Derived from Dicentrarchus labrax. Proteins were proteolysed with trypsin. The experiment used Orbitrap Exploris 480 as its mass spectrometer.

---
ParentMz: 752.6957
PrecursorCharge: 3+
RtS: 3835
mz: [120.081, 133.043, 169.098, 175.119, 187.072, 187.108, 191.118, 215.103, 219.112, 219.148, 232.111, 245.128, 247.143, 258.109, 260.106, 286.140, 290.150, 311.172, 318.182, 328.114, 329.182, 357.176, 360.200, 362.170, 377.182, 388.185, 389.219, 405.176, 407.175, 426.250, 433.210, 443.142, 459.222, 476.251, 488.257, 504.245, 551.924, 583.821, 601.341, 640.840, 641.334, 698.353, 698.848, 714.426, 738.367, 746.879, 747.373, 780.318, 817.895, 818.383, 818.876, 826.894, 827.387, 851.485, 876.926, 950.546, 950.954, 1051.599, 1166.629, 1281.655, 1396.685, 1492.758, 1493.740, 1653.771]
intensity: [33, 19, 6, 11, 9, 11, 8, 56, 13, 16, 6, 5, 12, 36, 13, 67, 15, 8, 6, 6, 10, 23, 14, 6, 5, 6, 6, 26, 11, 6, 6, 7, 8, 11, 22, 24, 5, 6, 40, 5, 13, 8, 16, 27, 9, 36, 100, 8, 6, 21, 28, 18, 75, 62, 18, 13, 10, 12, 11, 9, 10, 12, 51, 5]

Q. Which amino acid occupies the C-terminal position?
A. That is arginine (R).

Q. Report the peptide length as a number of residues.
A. Residues: 20.

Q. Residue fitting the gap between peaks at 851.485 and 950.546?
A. Gap: 99.061 | Match: valine (V) | Residue mass: 99.068

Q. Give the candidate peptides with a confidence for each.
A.
1) VDAAFVC(cam)PDDN(deam)TVHIIQGQR	confident

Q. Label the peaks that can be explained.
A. 747.373: y13++, 827.387: y14++, 286.140: b3, 851.485: y7, 215.103: b2, 1493.740: y13, 601.341: y5, 258.109: internal DAA, 120.081: immonium F, 818.876: y14-NH3++, 714.426: y6, 405.176: internal DAAF, 504.245: b5, 357.176: b4, 488.257: y4, 818.383: y14-H2O++, 133.043: immonium C(cam), 876.926: y15++, 698.848: y12++, 219.148: internal FV-CO, 290.150: internal AAF, 360.200: y3, 950.546: y8, 219.112: internal AF, 641.334: y11++, 260.106: internal VC(cam), 247.143: internal FV, 1051.599: y9, 407.175: internal FVC(cam), 476.251: a5, 175.119: y1, 1166.629: y10, 187.108: a2, 329.182: a4, 1396.685: y12, 738.367: y13-H2O++, 187.072: internal DA, 1281.655: y11, 191.118: internal AF-CO, 443.142: internal PDDN(deam), 328.114: internal PDD, 318.182: internal AFV, 426.250: y7++, 232.111: internal VC(cam)-CO, 389.219: internal AAFV, 583.821: y10++, 1653.771: y14

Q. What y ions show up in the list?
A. y1, y3, y4, y5, y6, y7, y8, y9, y10, y11, y12, y13, y14 and y15.

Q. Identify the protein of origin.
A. Hemopexin (hpxb, A0A8C4HWD1), residues 358 to 377 (shared; other genes: 1).

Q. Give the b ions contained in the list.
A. b2, b3, b4 and b5.